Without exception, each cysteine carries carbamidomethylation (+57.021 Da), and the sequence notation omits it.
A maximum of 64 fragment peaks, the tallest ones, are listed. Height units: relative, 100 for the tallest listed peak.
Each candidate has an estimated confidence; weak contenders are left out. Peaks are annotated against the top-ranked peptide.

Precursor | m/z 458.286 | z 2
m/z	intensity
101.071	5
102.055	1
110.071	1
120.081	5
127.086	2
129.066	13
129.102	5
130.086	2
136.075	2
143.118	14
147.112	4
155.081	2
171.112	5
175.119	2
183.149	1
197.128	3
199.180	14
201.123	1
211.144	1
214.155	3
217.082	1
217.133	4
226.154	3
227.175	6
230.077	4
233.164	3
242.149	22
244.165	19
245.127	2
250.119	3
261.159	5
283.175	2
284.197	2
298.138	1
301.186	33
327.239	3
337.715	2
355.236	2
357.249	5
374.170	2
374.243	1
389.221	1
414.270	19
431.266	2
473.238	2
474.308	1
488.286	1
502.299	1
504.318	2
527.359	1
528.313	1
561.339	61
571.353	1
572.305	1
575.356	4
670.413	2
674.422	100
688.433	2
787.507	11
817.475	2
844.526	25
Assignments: y1 (147.112), y2 (244.165), y3 (301.186), y4 (414.270), y5 (561.339), y6 (674.422), y6²⁺ (337.715), y7 (787.507), y8 (844.526), b2 (129.066), b3 (242.149), b4 (355.236), b5 (502.299), y1-H2O (129.102), y1-NH3 (130.086), y2-H2O (226.154), y3-H2O (283.175), a2 (101.071), a3 (214.155), a4 (327.239), a5 (474.308), internal GP-CO (127.086), internal GI-CO (143.118), internal GP (155.081), internal GI (171.112), internal II-CO (199.180), internal II (227.175), internal IF-CO (233.164), internal IF (261.159), internal GII (284.197), internal IIF (374.243), internal GIIF (431.266), imm. F (120.081)
Peptide candidates:
- AGIIFIGPK (almost certain)
Matched intensity: 88% | Bonds covered: 8 of 8 | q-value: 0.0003 | Neutral mass: 914.557 Da | Residues the ladder does not order: none

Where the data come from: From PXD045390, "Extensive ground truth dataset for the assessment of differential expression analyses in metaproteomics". Protease for the digest: trypsin. Mass spectrometer Orbitrap Exploris 480, fragmentation HCD.